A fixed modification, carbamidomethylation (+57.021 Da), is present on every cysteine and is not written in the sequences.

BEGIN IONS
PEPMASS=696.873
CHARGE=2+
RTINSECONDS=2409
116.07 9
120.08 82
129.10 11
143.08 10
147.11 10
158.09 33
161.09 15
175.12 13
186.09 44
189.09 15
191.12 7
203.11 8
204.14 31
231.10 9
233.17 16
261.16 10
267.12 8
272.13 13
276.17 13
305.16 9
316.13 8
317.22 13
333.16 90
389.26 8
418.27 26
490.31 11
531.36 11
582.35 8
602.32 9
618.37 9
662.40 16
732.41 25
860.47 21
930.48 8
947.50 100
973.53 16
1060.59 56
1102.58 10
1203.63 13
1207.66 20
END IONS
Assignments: y1 +R at 175.12; y2 +T at 276.17; y3 +L at 389.26; y4 +T at 490.31; y5 +Q at 618.37; y6 +N at 732.41; y7 +Q at 860.47; y8 +S at 947.50; y9 +L at 1060.59; y10 +F at 1207.66; b2 +NA at 186.09; b3 +F at 333.16; y8-NH3 at 930.48; b3-NH3 at 316.13; a2 at 158.09; a3 at 305.16; internal FL-CO at 233.17; internal FL at 261.16; Imm-F at 120.08
Peptide: NAFLSQNQTLTR (prob. 0.99)
Modified residues: none; Chemical formula: C59H97N19O20; Calculated mass: 1391.7157 Da; Matched intensity: 68%; Bond coverage: 10 of 11; Measured neutral mass: 1391.731 Da

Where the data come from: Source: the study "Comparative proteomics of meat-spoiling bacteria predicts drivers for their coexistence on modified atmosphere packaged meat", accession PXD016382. Sample details: material: bacterial cells; medium: meat simulation medium; time: exponential growth phase. Enzyme: trypsin. The spectra come from Q Exactive HF-X, and fragmentation was by HCD.